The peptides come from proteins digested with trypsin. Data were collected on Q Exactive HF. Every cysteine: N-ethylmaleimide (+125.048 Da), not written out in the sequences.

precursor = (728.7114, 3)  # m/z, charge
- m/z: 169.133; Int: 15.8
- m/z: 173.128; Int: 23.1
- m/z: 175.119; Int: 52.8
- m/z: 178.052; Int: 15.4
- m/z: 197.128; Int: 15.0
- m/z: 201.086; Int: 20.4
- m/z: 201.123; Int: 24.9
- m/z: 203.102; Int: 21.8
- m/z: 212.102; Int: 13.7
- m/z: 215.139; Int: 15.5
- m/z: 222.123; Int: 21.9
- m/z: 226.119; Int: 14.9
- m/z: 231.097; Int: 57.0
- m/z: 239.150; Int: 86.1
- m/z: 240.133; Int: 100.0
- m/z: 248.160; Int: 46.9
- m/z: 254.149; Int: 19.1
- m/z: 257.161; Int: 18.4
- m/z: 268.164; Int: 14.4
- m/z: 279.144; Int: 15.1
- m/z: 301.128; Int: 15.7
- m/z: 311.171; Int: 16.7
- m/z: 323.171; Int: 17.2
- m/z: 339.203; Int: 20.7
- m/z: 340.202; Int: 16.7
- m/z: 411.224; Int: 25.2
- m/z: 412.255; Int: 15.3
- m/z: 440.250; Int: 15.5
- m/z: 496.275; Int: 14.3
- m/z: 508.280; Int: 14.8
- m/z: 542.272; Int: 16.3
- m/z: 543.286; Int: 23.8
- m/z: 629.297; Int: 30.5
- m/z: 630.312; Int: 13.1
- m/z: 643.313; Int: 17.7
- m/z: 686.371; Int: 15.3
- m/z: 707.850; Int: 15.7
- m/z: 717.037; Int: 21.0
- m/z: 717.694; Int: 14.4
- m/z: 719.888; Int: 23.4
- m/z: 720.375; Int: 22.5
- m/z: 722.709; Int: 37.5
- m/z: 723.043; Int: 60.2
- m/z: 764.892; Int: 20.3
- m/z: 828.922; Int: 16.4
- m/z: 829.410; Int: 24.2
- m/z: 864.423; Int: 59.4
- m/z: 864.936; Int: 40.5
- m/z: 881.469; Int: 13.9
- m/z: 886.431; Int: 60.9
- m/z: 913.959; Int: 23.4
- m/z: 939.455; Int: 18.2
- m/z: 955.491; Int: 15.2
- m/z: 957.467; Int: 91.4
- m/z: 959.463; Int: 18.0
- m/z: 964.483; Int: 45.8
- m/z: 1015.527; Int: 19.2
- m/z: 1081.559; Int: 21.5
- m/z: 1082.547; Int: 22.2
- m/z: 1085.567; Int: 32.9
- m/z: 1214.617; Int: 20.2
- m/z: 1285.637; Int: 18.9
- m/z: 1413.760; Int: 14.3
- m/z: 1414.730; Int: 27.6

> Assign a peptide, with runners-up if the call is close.
1. QKTVAELEAEKAGTVSMYTK (confidence 99%)

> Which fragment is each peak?
173.128: internal TV-CO; 201.086: internal AE; 201.123: internal TV; 239.150: b2-H2O; 240.133: b2-NH3; 248.160: y2; 257.161: b2; 340.202: b3-H2O; 411.224: y3; 440.250: b4-NH3; 542.272: y4; 543.286: y10(2+); 629.297: y5; 707.850: y13(2+); 719.888: b14-H2O(2+); 720.375: b14-NH3(2+); 722.709: precursor-H2O(3+); 723.043: precursor-NH3(3+); 828.922: y15(2+); 829.410: y7; 864.423: y16(2+); 881.469: b8-H2O; 886.431: y8; 913.959: y17(2+); 939.455: y9-H2O; 955.491: y18-H2O(2+); 957.467: y9; 964.483: y18(2+); 1081.559: b10-H2O; 1082.547: b10-NH3; 1085.567: y10; 1214.617: y11; 1285.637: y12